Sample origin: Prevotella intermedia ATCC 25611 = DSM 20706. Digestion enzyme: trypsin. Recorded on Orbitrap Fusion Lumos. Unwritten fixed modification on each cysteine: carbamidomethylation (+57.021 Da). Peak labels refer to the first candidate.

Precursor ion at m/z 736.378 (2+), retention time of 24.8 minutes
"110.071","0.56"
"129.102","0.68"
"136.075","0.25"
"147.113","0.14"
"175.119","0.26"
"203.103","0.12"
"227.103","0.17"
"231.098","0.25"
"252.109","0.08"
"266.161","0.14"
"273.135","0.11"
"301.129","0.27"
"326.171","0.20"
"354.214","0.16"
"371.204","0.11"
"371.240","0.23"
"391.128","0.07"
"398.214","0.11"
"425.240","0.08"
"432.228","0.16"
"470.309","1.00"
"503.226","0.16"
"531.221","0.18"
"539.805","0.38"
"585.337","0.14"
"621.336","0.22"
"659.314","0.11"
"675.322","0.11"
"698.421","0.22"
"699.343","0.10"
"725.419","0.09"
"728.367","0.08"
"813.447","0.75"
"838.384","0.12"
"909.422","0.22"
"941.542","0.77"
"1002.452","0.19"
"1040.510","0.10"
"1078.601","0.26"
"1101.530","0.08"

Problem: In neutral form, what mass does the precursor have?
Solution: Using (m/z − 1.00728) × 2, the mass is 1470.741 Da.

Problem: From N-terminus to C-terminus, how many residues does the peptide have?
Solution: Number of residues: 12.

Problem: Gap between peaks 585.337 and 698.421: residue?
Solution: The residue mass of leucine or isoleucine (L/I) is 113.084, which matches the gap of 113.084.

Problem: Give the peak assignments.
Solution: 110.071 [immonium H], 136.075 [immonium Y], 175.119 [y1], 203.103 [a2], 231.098 [b2], 266.161 [int HK], 273.135 [int YH-CO], 301.129 [int YH], 354.214 [y3-NH3], 371.240 [y3], 425.240 [int LDVP], 470.309 [y4], 503.226 [a4], 531.221 [b4], 539.805 [y9++], 585.337 [y5], 621.336 [y10++], 659.314 [b5], 698.421 [y6], 813.447 [y7], 941.542 [y8], 1002.452 [b8], 1078.601 [y9], 1101.530 [b9]

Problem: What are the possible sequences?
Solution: TEYHKDLDVPVR (prob. 99%)